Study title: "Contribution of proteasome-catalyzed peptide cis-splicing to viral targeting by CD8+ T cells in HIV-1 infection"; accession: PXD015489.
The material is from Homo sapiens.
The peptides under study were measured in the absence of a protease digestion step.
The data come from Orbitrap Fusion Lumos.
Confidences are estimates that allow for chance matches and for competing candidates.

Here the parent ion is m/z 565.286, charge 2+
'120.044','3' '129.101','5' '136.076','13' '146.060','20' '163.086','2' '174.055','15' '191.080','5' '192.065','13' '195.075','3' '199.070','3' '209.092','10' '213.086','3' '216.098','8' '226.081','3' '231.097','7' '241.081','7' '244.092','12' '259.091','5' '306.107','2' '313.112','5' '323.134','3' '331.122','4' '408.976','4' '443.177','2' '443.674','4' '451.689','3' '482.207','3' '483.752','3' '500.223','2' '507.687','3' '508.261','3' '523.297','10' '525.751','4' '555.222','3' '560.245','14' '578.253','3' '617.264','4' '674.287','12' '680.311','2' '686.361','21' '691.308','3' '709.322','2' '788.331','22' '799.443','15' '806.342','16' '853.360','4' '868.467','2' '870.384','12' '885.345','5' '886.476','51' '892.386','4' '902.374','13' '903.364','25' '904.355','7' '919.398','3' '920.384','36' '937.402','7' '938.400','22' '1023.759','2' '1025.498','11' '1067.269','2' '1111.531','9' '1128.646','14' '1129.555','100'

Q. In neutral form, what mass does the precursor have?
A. Take the m/z, subtract 1.00728, multiply what remains by 2, and you get 1128.557 Da.

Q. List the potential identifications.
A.
- NESLYGRKY (firm, 99%)

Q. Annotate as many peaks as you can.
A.
  523.30 y4
  686.36 y5
  799.44 y6
  886.48 y7
  508.26 y8(2+)
  244.09 b2
  331.12 b3
  868.47 y7-18
  226.08 b2-18
  313.11 b3-18
  216.10 a2
  1129.56 prec
  136.08 Imm-Y